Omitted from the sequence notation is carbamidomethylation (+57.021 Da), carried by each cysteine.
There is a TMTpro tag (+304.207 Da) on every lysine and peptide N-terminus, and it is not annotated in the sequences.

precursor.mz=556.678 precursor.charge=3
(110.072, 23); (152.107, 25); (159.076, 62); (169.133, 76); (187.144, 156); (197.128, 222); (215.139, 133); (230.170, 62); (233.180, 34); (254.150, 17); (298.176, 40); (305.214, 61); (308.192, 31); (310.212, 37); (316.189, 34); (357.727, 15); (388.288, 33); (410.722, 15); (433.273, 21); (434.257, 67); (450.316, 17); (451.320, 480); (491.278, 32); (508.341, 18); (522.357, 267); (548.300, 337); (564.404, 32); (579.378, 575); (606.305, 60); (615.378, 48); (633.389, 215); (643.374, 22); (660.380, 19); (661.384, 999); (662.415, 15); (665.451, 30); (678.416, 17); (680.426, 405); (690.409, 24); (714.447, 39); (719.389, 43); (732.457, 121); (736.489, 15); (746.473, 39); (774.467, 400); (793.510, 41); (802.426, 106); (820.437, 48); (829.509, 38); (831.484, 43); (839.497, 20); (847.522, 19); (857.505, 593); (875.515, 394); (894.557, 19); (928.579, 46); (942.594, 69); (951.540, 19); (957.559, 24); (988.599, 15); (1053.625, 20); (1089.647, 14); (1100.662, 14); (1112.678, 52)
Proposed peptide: EGGLLTLTGAK (confidence 0.99)
Formula: C62[13C]14H132N14[15N]4O22 | Calculated monoisotopic mass: 1667.0115 Da | Explained intensity: 80% | Backbone bonds with an ion: 10 of 10 | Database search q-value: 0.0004 | From protein: Dihydropteridine reductase (QDPR, A0A9F2RDS0) | Residues: 128-138 | Observed mass: 1667.012 Da
Peak labels: 159.076: internal TG, 187.144: internal LT-CO, 197.128: internal LT-H2O, 215.139: internal LT, 298.176: internal TLT-H2O, 305.214: tag ion, 316.189: internal TLT, 434.257: b1, 451.320: y1, 491.278: b2, 522.357: y2, 548.300: b3, 579.378: y3, 633.389: a4, 643.374: b4-H2O, 661.384: b4, 662.415: y4-H2O, 680.426: y4, 746.473: a5, 774.467: b5, 793.510: y5, 847.522: a6, 857.505: b6-H2O, 875.515: b6, 894.557: y6, 988.599: b7, 1089.647: b8

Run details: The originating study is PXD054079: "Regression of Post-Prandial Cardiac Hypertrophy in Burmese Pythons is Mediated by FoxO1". The sample under study is from Python bivittatus. The sample: material: heart ventricle tissue; mixed: pooled feeding timepoints (TMT multiplex). Cleavage enzyme: trypsin. Mass spectrometer: Q Exactive HF-X. The software merged each recognised isotope cluster into one peak at charge 1.